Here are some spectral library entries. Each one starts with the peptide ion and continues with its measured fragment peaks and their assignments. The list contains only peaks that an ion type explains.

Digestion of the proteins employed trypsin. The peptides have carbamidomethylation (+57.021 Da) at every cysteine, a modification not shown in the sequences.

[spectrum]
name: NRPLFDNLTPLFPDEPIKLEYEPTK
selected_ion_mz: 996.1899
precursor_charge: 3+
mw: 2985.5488
211.144 | 41 internal-PL; 213.087 | 8 internal-PD; 254.124 | 10 b2-NH3; 271.151 | 13 b2; 342.128 | 9 internal-PDE; 345.214 | 54 y3
358.212 | 12 internal-PLF; 637.319 | 10 y5; 743.380 | 27 b6; 766.360 | 9 y6; 857.432 | 32 b7; 970.519 | 11 b8
1007.554 | 8 y8; 1053.552 | 30 b9-H2O; 1071.557 | 100 b9; 1217.686 | 33 y10; 1253.696 | 8 a11; 1281.694 | 33 b11
1346.704 | 8 y11; 1428.777 | 52 b12; 1443.761 | 9 y12-H2O; 1558.810 | 79 y13; 1915.999 | 14 y16
Confidence in the match: 99%

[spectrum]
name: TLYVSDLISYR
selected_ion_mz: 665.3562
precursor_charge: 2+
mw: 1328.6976
136.076 | 61 immonium Y; 175.119 | 8 y1; 187.144 | 100 a2; 215.139 | 51 b2; 235.144 | 22 internal-YV-CO; 249.159 | 3 internal-LY-CO
263.139 | 6 internal-YV; 277.154 | 1 internal-LY; 302.136 | 1 internal-VSD; 316.150 | 3 internal-SDL; 338.181 | 2 y2; 350.171 | 1 internal-YVS
378.202 | 12 b3; 408.188 | 2 y3-NH3; 425.215 | 10 y3; 429.234 | 1 internal-SDLI; 465.198 | 2 internal-YVSD; 538.299 | 7 y4
651.383 | 21 y5; 766.410 | 7 y6; 853.442 | 50 y7; 952.510 | 26 y8; 1115.573 | 39 y9
Confidence in the match: 99%